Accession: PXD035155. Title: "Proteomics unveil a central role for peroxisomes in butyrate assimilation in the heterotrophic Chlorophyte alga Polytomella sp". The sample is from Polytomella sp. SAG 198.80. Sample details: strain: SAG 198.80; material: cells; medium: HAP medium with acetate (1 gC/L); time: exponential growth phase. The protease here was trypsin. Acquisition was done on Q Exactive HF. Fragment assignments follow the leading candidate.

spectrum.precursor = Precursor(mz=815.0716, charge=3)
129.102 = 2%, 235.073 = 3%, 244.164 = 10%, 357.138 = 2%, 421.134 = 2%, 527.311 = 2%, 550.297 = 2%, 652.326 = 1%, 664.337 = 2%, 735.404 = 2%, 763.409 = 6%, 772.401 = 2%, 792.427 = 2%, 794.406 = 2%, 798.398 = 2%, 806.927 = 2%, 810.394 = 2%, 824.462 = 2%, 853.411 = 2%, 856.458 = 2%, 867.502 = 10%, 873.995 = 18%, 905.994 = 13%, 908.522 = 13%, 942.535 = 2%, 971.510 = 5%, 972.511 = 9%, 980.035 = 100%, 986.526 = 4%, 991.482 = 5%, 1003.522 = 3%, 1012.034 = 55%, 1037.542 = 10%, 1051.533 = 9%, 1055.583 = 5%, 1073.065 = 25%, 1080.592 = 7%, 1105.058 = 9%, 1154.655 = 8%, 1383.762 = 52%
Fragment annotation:
972.511,y8
735.404,y12²⁺
792.427,y13²⁺
856.458,y14²⁺
905.994,y15²⁺
1012.034,y17²⁺
1105.058,y19²⁺
235.073,b2
421.134,b4
908.522,y8-CH4SO
824.462,y14-CH4SO²⁺
873.995,y15-CH4SO²⁺
980.035,y17-CH4SO²⁺
1003.522,y17-NH3²⁺
1073.065,y19-CH4SO²⁺
357.138,b4-CH4SO
Putative IDs:
- SM(ox)ADPDVQNILRDPVM(ox)QNVLR: highly likely
PTMs: oxidation on M2 and oxidation on M16
Molecular formula: C101H171N31O35S2
Share of listed intensity explained: 63%
Bond coverage: 7 of 20
Residues the ladder does not order: S1-M2, A3-D4, P5-D6, I10-D13, P14-R21